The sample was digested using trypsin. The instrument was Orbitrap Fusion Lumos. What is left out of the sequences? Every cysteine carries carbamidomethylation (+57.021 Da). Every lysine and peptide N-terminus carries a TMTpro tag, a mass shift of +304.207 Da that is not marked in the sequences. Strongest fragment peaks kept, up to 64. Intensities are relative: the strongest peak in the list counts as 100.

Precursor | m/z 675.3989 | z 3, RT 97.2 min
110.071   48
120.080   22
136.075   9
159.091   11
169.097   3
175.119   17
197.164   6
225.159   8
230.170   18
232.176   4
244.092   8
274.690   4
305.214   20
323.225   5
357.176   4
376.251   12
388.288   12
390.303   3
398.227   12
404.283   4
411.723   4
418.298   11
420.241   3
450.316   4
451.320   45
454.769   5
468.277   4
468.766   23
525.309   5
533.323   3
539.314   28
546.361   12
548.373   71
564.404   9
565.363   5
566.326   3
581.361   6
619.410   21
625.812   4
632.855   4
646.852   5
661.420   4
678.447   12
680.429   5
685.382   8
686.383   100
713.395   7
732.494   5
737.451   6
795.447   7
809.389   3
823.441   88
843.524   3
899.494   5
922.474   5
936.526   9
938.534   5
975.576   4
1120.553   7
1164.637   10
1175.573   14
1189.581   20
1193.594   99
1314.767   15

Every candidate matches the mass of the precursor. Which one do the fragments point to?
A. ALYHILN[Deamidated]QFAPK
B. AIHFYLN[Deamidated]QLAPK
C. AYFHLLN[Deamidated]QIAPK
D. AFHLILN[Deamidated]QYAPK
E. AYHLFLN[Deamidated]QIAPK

AYFHLLN[Deamidated]QIAPK (C).

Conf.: confident, 99%
Ion assignments:
  110.071 Imm-H
  120.080 Imm-F
  136.075 Imm-Y
  169.097 int AP
  244.092 int N[Deamidated]Q
  274.690 y2++
  305.214 intact tag
  357.176 int LN[Deamidated]Q
  376.251 b1+
  451.320 y1+
  468.766 b5++
  525.309 b6++
  539.314 b2+
  548.373 y2+
  619.410 y3+
  646.852 b8++
  686.383 b3+
  732.494 y4+
  795.447 a4+
  823.441 b4+
  843.524 y5-NH3+
  936.526 b5+
  975.576 y6+
  1164.637 b7+